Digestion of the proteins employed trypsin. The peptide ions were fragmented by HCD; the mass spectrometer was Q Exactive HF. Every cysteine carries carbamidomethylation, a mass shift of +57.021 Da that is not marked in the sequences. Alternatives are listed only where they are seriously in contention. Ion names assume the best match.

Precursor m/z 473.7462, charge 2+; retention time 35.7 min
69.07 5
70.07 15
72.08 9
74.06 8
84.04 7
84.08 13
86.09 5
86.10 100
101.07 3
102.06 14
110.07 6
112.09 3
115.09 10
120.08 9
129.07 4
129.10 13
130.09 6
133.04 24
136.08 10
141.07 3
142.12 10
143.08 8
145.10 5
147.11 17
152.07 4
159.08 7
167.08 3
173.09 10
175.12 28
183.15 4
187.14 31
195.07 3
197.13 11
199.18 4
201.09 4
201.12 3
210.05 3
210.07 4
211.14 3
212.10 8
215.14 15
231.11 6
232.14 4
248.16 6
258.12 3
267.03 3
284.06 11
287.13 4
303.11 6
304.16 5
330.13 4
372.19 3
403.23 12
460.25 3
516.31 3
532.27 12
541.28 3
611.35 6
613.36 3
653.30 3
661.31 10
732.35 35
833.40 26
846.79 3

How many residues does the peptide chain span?
8 residues in total.

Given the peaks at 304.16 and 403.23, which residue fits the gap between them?
The gap amounts to 99.07; the matching residue is valine (V) at residue mass 99.07.

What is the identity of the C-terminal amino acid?
Residue: arginine (R).

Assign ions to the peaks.
175.12 y1+ +R, 304.16 y2+ +E, 403.23 y3+ +V, 532.27 y4+ +E, 661.31 y5+ +E, 732.35 y6+ +A, 833.40 y7+ +T, 215.14 b2+ +IT, 287.13 y2-NH3+, 258.12 y4-NH3++, 197.13 b2-H2O+, 187.14 a2+, 145.10 int. TA-CO, 173.09 int. TA, 201.09 int. AE, 330.13 int. AEE, 72.08 imm V, 74.06 imm T, 84.04 imm E-H2O, 86.10 imm L/I, 102.06 imm E, 112.09 imm R-NH3

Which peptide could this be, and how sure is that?
ITAEEVER
Confidence: 99%